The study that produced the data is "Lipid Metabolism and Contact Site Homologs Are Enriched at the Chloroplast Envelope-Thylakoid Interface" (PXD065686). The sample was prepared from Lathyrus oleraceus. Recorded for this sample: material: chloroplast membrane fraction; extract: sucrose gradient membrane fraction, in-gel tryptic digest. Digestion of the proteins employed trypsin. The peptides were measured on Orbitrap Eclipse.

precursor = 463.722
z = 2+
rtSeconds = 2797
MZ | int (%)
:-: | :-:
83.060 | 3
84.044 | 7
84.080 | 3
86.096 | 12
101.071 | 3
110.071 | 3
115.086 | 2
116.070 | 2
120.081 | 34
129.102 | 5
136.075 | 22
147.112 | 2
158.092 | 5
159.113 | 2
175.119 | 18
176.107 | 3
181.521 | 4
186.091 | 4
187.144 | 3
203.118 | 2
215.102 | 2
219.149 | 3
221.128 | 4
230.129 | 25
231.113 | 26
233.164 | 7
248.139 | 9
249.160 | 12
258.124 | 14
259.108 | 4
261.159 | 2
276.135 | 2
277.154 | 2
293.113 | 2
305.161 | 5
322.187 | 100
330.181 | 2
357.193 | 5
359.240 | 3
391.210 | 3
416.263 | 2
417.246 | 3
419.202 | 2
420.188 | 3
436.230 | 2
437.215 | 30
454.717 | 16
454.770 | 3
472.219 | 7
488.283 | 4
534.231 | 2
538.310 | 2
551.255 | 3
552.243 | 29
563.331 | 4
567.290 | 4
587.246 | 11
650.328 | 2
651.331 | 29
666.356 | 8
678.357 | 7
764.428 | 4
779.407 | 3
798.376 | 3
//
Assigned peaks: y1 (175.119), y2 (322.187), y3 (437.215), y4 (552.243), y6 (798.376), b2 (276.135), y1-NH3 (158.092), y2-NH3 (305.161), y3-H2O (419.202), y3-NH3 (420.188), y4-H2O (534.231), b2-H2O (258.124), b2-NH3 (259.108), b3-H2O (357.193), b4-H2O (472.219), b5-H2O (587.246), a1 (101.071), a2 (248.139), precursor-H2O++ (454.717), int(VD) (215.102), Imm-Q-NH3 (84.044), Imm-F (120.081)
Peptide matches:
#1 QFVDN(+0.98)FR (99%)
Mods: deamidation on N5
Theoretical neutral mass: 925.4294 Da
Intensity explained: 56%
Backbone bonds with an ion: 6 of 6
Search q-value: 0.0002